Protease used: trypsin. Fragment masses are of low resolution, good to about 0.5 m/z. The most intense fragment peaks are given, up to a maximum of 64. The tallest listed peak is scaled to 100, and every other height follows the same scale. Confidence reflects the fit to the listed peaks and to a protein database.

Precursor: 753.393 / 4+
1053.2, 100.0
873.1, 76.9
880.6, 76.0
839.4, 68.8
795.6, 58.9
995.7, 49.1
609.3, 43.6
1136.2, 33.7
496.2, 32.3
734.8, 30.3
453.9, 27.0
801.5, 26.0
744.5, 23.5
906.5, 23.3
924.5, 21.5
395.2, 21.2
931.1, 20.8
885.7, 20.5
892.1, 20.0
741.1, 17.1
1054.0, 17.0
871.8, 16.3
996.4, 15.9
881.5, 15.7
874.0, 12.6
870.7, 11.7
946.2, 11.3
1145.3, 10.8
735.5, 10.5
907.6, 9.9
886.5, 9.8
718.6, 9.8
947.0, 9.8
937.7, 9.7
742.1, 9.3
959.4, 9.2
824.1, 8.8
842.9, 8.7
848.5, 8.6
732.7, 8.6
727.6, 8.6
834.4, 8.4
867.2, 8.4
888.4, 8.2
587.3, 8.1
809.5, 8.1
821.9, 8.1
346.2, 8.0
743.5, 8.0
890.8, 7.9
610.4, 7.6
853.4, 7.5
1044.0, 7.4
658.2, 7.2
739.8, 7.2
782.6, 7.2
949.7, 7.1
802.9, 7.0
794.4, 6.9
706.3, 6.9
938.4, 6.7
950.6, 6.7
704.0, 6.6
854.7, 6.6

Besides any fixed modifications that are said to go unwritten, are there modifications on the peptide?
Nope.

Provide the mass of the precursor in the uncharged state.
A neutral mass of 3009.543 Da follows from (m/z − 1.00728) × 4.

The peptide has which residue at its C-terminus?
R, that is, arginine.

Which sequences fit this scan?
KQDLPLVIDADGLHMITEDPSIITGYR [confident, 99%]

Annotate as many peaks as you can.
y3 395.2
y8 2+ 453.9
y4 496.2
y5 609.3
y5 isotope 610.4
b20 3+ 734.8
b7 794.4
y7 809.5
b15 2+ 824.1
b23 3+ 839.4
y23 3+ 842.9
b24 3+ or y15 2+ 873.1
b16 2+ or y24 3+ 880.6
y8-H2O 888.4
b25 3+ 892.1
y8 906.5
b17 2+ 931.1
y17 2+ 959.4
b18 2+ 995.7
b19 2+ 1053.2
b21-H2O 2+ 1136.2
b21 2+ 1145.3

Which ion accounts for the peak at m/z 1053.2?
That's b19 2+ at m/z 1053.2, in other words the first 19 residues (KQDLPLVIDADGLHMITED), charge 2+.

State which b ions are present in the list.
b7, b15, b17, b18, b19, b20, b21, b23 and b25.

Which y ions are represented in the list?
y3, y4, y5, y7, y8, y17 and y23.

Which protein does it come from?
ATP-dependent (S)-NAD(P)H-hydrate dehydratase (A0A8W8LG65), residues 159 to 185.